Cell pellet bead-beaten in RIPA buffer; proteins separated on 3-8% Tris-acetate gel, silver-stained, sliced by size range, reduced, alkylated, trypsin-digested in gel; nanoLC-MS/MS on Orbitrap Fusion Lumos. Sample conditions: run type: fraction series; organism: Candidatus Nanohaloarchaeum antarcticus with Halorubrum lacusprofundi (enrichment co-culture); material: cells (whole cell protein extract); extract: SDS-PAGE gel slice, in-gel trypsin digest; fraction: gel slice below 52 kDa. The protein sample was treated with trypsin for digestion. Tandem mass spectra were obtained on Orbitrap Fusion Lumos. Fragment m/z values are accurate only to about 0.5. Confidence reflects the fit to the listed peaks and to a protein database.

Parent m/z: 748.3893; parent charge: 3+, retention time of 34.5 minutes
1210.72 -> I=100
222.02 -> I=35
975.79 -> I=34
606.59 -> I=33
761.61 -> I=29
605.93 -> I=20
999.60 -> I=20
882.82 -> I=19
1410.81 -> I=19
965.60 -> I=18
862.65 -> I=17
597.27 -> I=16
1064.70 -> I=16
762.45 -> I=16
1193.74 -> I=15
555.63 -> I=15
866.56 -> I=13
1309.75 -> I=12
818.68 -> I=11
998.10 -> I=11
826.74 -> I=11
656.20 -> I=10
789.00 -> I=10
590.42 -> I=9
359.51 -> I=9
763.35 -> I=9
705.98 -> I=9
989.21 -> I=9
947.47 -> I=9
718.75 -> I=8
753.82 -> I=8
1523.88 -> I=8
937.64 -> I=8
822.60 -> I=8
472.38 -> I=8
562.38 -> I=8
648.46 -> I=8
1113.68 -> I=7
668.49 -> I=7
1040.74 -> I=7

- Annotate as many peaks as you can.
  y6+ (648.46), y7+ (761.61), y8+ (862.65), y9+ (999.60), y10+ (1113.68), y11+ (1210.72), y11++ (605.93), y12+ (1309.75), y13+ (1410.81), y13++ (705.98), y14+ (1523.88), y18++ (998.10), y18-H2O++ (989.21)

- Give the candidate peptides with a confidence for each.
  TFDNELLTVPNHTLTSDVVK
Confidence: almost certain, 99%
Competing matches: nothing close